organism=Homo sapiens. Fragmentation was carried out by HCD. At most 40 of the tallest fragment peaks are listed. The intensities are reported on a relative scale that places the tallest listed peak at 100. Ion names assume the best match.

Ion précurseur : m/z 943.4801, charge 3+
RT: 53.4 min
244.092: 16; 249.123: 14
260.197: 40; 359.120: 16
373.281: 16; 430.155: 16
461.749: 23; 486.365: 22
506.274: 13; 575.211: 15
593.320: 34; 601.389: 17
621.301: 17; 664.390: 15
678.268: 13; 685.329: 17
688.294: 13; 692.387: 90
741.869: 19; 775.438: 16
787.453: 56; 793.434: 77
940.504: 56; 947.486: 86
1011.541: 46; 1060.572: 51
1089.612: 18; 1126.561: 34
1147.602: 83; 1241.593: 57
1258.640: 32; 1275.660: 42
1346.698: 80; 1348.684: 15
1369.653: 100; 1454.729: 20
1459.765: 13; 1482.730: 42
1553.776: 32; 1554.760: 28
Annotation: 260.20 (y2) | 373.28 (y3) | 486.37 (y4) | 601.39 (y5) | 787.45 (y7) | 947.49 (y8) | 1060.57 (y9) | 1147.60 (y10) | 1275.66 (y11) | 1346.70 (y12) | 593.32 (b5) | 692.39 (b6) | 793.43 (b7) | 940.50 (b8) | 1011.54 (b9) | 506.27 (b9 2+) | 1126.56 (b10) | 1241.59 (b11) | 621.30 (b11 2+) | 1369.65 (b12) | 685.33 (b12 2+) | 1482.73 (b13) | 741.87 (b13 2+) | 1553.78 (b14) | 1258.64 (y11-NH3) | 461.75 (b8-H2O 2+) | 664.39 (a6) | 244.09 (internal DQ) | 249.12 (internal TF) | 359.12 (internal DDQ) | 430.16 (internal ADDQ)
Proposed peptides:
1. RAFAFVTFADDQIAQSLC[Carbamidomethyl]GEDLIIK (firm)
Modified residues: carbamidomethylation on C18
Elemental formula: C127H198N32O39S
Precursor mass error: -1.1 ppm
Explained intensity: 89%
Organism: Homo sapiens
Observed mass: 2827.418 Da
Order not fixed by the main ion series: R1-F5, G19-E20, I24-K25